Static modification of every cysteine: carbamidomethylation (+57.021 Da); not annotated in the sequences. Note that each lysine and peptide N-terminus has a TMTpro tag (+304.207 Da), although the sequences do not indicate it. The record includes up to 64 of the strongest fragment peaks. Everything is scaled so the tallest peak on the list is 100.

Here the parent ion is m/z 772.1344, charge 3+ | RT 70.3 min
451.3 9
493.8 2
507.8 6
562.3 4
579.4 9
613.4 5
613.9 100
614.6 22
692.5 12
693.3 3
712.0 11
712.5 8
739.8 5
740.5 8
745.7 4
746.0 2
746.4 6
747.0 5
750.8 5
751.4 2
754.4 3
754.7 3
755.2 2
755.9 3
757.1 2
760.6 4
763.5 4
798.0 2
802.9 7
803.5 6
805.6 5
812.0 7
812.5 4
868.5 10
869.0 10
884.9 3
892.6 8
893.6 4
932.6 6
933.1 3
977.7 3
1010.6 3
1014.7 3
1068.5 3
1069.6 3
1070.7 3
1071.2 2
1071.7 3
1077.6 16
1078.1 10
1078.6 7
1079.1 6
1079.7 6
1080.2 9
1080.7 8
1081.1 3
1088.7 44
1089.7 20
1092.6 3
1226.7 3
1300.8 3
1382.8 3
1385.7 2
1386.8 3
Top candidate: KNYPDPVSIIQK
ID confidence: very high, 99%
Close rivals: nothing close
PTMs: only the fixed ones
Molecular formula: C88[13C]21H179N19[15N]6O28
Monoisotopic mass: 2313.3878 Da
Error: -2.8 ppm
Measured neutral mass: 2313.381 Da
Residues whose order the peaks leave open: K1-Y3, P4-D5, P6-V7
Fragment annotation:
451.3 9 y1
493.8 2 unknown
507.8 6 b3^2
562.3 4 y2-NH3
579.4 9 y2
613.4 5 unknown
613.9 100 b5^2
614.6 22 unknown
692.5 12 y3
693.3 3 y3 13C
712.0 11 b7^2
712.5 8 unknown
739.8 5 unknown
740.5 8 unknown
745.7 4 unknown
746.0 2 unknown
746.4 6 unknown
747.0 5 unknown
750.8 5 unknown
751.4 2 unknown
754.4 3 unknown
754.7 3 unknown
755.2 2 unknown
755.9 3 unknown
757.1 2 unknown
760.6 4 unknown
763.5 4 unknown
798.0 2 unknown
802.9 7 unknown
803.5 6 unknown
805.6 5 y4
812.0 7 b9^2
812.5 4 unknown
868.5 10 b10^2
869.0 10 unknown
884.9 3 unknown
892.6 8 y5
893.6 4 y5 13C
932.6 6 b11^2
933.1 3 unknown
977.7 3 unknown
1010.6 3 unknown
1014.7 3 b3
1068.5 3 unknown
1069.6 3 unknown
1070.7 3 unknown
1071.2 2 unknown
1071.7 3 y7-NH3
1077.6 16 unknown
1078.1 10 unknown
1078.6 7 unknown
1079.1 6 unknown
1079.7 6 unknown
1080.2 9 unknown
1080.7 8 unknown
1081.1 3 unknown
1088.7 44 y7
1089.7 20 y7 13C
1092.6 3 unknown
1226.7 3 b5
1300.8 3 y9
1382.8 3 unknown
1385.7 2 unknown
1386.8 3 unknown

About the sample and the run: Derived from Homo sapiens. The sample: material: cultured cells; mixed conditions: mesothelioma patient-derived cell lines 7T, 8T, 13T and healthy primary control cells. The protease used was trypsin. How were the spectra acquired? On Orbitrap Fusion Lumos, using CID. Fragment m/z values are accurate only to about 0.5.